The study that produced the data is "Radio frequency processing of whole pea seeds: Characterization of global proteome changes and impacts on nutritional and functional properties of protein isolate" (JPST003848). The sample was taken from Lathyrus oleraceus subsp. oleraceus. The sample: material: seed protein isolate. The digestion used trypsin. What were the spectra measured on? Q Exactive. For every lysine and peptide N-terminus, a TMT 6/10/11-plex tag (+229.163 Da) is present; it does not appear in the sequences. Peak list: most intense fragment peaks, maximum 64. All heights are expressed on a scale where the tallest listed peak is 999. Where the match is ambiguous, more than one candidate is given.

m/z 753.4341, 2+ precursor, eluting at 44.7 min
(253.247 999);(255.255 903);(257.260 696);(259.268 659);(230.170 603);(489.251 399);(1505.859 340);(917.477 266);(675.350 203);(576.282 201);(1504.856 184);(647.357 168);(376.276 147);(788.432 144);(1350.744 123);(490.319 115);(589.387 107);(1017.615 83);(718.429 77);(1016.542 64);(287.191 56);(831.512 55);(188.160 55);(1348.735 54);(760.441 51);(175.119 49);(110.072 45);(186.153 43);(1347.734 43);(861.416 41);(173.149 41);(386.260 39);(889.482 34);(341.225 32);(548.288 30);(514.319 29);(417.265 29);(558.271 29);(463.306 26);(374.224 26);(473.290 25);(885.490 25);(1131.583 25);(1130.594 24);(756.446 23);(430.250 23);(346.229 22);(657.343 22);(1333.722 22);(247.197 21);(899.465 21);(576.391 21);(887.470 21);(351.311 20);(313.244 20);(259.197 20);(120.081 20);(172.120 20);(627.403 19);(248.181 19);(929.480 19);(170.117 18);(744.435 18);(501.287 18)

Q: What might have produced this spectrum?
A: GSDSVLEVNK
Posterior probability: 99%

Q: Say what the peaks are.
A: intact tag 230.170; a1 259.197; b1 287.191; a2 346.229; b2 374.224; y1 376.276; y2-NH3 473.290; b3 489.251; y2 490.319; a4 548.288; b4-H2O 558.271; b4 576.282; y3 589.387; a5 647.357; b5-H2O 657.343; b5 675.350; y4 718.429; a6 760.441; b6 788.432; y5 831.512; a7 889.482; b7-H2O 899.465; b7 917.477; b8 1016.542; y7 1017.615; b9 1130.594; precursor 1505.859

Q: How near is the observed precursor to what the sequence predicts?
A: The calculated m/z comes out at 753.4324, for an error of +2.2 ppm.

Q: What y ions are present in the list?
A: y1, y2, y3, y4, y5 and y7.